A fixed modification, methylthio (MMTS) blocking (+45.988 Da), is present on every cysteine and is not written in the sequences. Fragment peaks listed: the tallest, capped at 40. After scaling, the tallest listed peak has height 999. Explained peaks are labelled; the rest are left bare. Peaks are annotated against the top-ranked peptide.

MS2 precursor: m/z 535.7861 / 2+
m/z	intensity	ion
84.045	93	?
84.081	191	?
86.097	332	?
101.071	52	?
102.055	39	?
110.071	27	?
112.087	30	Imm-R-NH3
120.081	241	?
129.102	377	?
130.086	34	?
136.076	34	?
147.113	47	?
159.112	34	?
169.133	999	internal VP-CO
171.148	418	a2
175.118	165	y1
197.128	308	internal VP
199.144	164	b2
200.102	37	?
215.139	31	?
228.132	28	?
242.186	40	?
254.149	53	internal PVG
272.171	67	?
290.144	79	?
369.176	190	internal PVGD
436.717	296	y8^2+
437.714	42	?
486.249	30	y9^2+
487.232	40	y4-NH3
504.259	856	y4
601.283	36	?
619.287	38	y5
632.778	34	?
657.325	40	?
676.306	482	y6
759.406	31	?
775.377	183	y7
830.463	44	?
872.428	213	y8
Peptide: VVPVGDPTMR
How sure: 99%
Formula: C46H79N13O14S | Share of listed intensity explained: 69% | Bond coverage: 7 of 9 | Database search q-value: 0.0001 | Protein: LOW QUALITY PROTEIN: titin (LOC103524768, A0A3Q0IN52) | Residues: 2530-2539 | Species: Diaphorina citri | Measured neutral mass: 1069.558 Da | Order not fixed by the main ion series: P7-M9

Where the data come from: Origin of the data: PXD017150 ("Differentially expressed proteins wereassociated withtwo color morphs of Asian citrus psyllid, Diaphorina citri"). The specimen is from Diaphorina citri. The digestion used trypsin. Data acquired on Q Exactive.